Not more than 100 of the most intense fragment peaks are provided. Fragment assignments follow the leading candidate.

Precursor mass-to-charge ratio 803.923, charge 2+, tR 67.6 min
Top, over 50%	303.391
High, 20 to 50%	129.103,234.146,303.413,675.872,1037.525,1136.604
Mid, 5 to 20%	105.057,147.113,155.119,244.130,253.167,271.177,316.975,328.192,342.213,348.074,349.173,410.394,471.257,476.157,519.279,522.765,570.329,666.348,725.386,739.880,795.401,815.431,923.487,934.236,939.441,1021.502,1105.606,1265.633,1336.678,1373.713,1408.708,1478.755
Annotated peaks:
234.146: y2
129.103: y1-H2O
1136.604: y10
1037.525: y9
1336.678: y12
147.113: y1
1373.713: b13
666.348: y6
519.279: y5
471.257: b5
1265.633: y11
923.487: y8
1478.755: y14
342.213: b4
253.167: b3-H2O
349.173: y3
570.329: b6
739.880: y14²⁺
271.177: b3
Putative peptide: KAAAEVNKEFGLDSK, 90%
PTMs: none
Chemical formula: C70H115N19O24
Theoretical neutral mass: 1605.8362 Da
Cleavages seen: 11 of 14
Protein match: fumarate hydratase (Fum1, Q8SXM1)
Position in protein: 85-99
Protein's organism: Drosophila melanogaster
Stretches of unproven order: K8-E9, G11-L12

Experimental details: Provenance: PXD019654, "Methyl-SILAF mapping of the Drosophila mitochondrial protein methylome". The sample was obtained from Drosophila melanogaster. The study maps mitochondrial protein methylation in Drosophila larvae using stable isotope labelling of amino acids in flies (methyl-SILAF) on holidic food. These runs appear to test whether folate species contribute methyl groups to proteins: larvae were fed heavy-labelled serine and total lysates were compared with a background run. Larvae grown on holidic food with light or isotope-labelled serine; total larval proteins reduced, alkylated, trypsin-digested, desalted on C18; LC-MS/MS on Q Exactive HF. The digesting enzyme was trypsin. Fragmentation used: HCD.